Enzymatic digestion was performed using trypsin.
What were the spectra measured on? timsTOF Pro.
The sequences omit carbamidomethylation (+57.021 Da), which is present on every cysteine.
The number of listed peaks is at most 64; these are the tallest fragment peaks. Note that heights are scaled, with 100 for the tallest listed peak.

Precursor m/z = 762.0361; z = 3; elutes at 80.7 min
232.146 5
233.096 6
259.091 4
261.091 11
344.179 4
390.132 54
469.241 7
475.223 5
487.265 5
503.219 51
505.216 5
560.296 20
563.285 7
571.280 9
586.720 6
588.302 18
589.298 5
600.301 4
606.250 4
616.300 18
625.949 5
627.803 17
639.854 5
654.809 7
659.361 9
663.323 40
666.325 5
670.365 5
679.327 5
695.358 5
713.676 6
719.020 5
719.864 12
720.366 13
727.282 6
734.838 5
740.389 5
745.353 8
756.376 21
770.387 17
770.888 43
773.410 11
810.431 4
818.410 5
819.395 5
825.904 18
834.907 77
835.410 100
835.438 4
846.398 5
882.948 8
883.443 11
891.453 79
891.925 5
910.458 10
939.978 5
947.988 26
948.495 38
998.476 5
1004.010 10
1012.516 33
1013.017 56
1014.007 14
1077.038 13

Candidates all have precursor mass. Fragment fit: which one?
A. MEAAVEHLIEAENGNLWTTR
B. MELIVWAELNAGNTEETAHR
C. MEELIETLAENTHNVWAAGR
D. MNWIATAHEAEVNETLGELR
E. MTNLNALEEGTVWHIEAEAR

C, MEELIETLAENTHNVWAAGR. Ion types: b and y; matched: 5 for A, 4 for B, 20 for C, 3 for D and 2 for E.

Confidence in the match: 0.99
Ions assigned:
233.10	a2+
259.09	internal-EE
261.09	b2+
390.13	b3+
475.22	a4+
503.22	b4+
560.30	y5+
563.29	y10++
616.30	b5+
627.80	y11++
654.81	y12-NH3++
659.36	y6+
663.32	y12++
719.86	y13++
720.37	y13++ isotope
745.35	b6+
756.38	prec-NH3+++
770.39	y14++
773.41	y7+
825.90	y15-H2O++
834.91	y15++
835.41	y15++ isotope
846.40	b7+
882.95	y16-NH3++
883.44	y16-NH3++ isotope
891.45	y16++
910.46	y8+
947.99	y17++
948.50	y17++ isotope
1004.01	y18-NH3++
1012.52	y18++
1013.02	y18++ isotope
1077.04	y19++